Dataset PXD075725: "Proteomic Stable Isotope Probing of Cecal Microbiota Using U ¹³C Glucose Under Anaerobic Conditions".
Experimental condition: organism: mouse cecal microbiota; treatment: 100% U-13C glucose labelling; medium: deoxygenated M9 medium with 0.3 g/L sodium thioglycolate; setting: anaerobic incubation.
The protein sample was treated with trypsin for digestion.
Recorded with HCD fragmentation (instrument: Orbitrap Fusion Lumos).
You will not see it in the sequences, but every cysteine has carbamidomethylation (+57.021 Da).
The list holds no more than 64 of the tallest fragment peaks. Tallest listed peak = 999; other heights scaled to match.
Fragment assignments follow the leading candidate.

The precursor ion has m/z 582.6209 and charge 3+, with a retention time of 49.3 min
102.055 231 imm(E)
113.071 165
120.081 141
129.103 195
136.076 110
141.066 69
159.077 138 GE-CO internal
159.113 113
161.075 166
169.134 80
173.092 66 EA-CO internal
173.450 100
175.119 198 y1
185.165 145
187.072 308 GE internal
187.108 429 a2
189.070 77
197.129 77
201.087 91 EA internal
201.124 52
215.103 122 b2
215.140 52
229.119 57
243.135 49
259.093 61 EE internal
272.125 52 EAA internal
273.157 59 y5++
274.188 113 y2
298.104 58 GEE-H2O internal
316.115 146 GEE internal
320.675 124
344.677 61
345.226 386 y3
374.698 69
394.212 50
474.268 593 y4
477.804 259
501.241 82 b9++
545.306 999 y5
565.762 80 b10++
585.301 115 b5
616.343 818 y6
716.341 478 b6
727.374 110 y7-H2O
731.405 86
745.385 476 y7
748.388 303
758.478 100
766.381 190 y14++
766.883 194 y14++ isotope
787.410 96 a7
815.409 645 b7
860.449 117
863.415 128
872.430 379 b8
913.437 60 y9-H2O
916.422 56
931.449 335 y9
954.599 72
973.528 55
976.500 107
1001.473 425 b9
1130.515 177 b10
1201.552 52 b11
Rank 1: DVVRDMVGEEAAEAVR - 99%
Mods: none
Elemental formula: C71H120N22O27S
Calculated monoisotopic mass: 1744.8414 Da
Explained intensity: 73%
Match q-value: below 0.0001
Observed mass: 1744.841 Da